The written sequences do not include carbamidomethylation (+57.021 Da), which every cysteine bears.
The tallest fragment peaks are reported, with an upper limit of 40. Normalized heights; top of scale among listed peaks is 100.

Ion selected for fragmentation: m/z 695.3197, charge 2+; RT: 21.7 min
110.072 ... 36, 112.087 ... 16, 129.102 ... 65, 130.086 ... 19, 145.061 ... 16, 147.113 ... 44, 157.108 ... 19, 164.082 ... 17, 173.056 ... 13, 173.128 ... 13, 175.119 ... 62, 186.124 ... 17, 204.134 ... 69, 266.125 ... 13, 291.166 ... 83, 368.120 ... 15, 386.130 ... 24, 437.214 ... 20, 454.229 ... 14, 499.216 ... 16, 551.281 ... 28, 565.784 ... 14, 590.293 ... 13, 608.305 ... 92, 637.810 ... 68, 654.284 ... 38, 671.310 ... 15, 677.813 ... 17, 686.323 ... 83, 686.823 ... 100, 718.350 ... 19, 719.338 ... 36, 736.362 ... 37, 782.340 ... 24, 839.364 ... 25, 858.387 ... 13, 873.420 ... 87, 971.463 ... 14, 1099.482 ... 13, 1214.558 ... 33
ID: N(deam)GSGSLHQGPYSGK
How sure: fairly confident, 90%
Alternative assignments: nothing close
PTMs: deamidation on N1 | Formula: C58H88N18O22 | Theoretical neutral mass: 1388.6321 Da | Mass error: -5.2 ppm | Bonds covered: 11 of 13 | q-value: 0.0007 | From protein: Peroxisomal multifunctional enzyme type 2 (HSD17B4, A0A671UV56) | Taxon: Sparus aurata | Residues the ladder does not order: G4-L6
Explained peaks: precursor-H2O²⁺ 13C (686.823) | y6 (608.305) | y8 (873.420) | y3 (291.166) | precursor-H2O²⁺ (686.323) | y2 (204.134) | y13²⁺ (637.810) | y1-H2O (129.102) | y1 (147.113) | b7 (654.284) | y7 (736.362) | H immonium (110.072) | y7-NH3 (719.338) | y5 (551.281) | b9 (839.364) | b8 (782.340) | b5-H2O (386.130) | y8²⁺ (437.214) | y7-H2O (718.350) | y1-NH3 (130.086) | y2-H2O (186.124) | b6-H2O (499.216) | a2 (145.061) | y11²⁺ (565.784) | y4 (454.229) | b11 (1099.482) | y6-H2O (590.293) | b2 (173.056) | internal-HQ (266.125)

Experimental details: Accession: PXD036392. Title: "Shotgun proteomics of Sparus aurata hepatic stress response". Origin (species): Sparus aurata. Recorded for this sample: material: liver; trial: hypoxia; time: 48 h. Digest: trypsin. Recorded on Q Exactive.